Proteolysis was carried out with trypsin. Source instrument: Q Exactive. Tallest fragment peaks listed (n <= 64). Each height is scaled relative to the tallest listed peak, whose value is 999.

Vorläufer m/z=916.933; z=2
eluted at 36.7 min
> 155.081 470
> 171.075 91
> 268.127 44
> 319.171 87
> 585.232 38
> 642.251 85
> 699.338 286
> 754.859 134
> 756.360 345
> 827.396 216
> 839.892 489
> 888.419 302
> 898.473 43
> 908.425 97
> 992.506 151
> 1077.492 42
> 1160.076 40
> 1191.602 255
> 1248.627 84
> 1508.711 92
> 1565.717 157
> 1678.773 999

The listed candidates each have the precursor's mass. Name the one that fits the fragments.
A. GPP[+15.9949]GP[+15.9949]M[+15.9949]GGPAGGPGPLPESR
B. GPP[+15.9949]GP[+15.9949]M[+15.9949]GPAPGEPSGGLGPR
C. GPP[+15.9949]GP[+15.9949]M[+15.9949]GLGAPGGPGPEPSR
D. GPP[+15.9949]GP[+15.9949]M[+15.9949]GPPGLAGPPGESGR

D

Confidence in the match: 90%
Labelled peaks:
* 319.171 = y3
* 699.338 = y7
* 756.360 = y8
* 827.396 = y9
* 1191.602 = y13
* 1248.627 = y14
* 1508.711 = y16
* 754.859 = y16 2+
* 1565.717 = y17
* 1678.773 = y18
* 839.892 = y18 2+
* 888.419 = y19 2+
* 155.081 = b2
* 268.127 = b3
* 585.232 = b6
* 642.251 = b7
* 1077.492 = b12
* 171.075 = internal P[+15.9949]G